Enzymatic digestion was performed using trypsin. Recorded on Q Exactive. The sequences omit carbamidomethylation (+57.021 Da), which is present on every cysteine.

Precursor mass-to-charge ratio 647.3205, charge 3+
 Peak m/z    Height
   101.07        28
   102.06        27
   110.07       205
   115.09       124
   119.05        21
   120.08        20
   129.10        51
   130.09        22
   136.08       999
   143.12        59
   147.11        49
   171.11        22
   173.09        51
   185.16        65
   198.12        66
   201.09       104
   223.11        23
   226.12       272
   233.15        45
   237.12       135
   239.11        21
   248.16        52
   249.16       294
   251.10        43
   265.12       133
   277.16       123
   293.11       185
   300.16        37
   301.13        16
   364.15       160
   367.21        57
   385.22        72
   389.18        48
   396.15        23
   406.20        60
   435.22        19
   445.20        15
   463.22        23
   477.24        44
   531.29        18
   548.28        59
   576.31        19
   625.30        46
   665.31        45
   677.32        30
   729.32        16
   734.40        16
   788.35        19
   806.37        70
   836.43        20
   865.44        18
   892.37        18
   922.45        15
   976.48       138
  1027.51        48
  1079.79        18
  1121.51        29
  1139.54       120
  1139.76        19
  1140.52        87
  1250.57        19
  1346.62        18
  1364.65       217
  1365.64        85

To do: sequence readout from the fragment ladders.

The precursor's neutral mass is 1938.940 Da, given m/z 647.3205 and charge 3+.

The y series goes from the C-terminus, and its starting value is water plus a proton (19.018):
y1 147.11: +128.09 = K
y2 248.16: +101.05 = T
y3 385.22: +137.06 = H
y4 548.28: +163.06 = Y
y5 677.32: +129.04 = E
y6 806.37: +129.05 = E
y8 976.48: +170.11 = possibly A + V, or G + L/I
y9 1139.54: +163.06 = Y
y11 1364.65: +225.11 = possibly P + Q
Remaining mass between the last y ion and MH+: 575.30 = an unassigned stretch

b series (read from the N-terminus; start 1.007, a proton):
b2 277.16: +276.15 = possibly L/I + Y
b3 406.20: +129.04 = E
b4 477.24: +71.04 = A
b5 576.31: +99.07 = V

Combined: [276.15]EAV[225.11]Y[170.11]EEYHTK. These steps give only the mass of each gap.

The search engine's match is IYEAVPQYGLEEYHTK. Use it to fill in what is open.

276.15 = IY (calculated 276.147)
225.11 = PQ (calculated 225.111)
170.11 = GL (calculated 170.106)
Its calculated mass is 1938.936 Da, and the precursor gives 1938.940.

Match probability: 99%
Marked peaks: y1 at 147.11, y2 at 248.16, y3 at 385.22, y4 at 548.28, y5 at 677.32, y6 at 806.37, y8 at 976.48, y9 at 1139.54, y11 at 1364.65, b2 at 277.16, b3 at 406.20, b4 at 477.24, b5 at 576.31, y1-H2O at 129.10, y1-NH3 at 130.09, y3-H2O at 367.21, y6-H2O at 788.35, y10-NH3 at 1250.57, y10-H2O(2+) at 625.30, a2 at 249.16, internal AV-CO at 143.12, internal AV at 171.11, internal EA-CO at 173.09, internal PQ-CO at 198.12, internal EA at 201.09, internal PQ at 226.12, internal HT at 239.11, internal YE-CO at 265.12, internal YE at 293.11, internal EAV at 300.16, internal YH at 301.13, internal YEA at 364.15, internal PQY at 389.18, internal YEAV at 463.22, imm Q at 101.07, imm E at 102.06, imm H at 110.07, imm Y at 136.08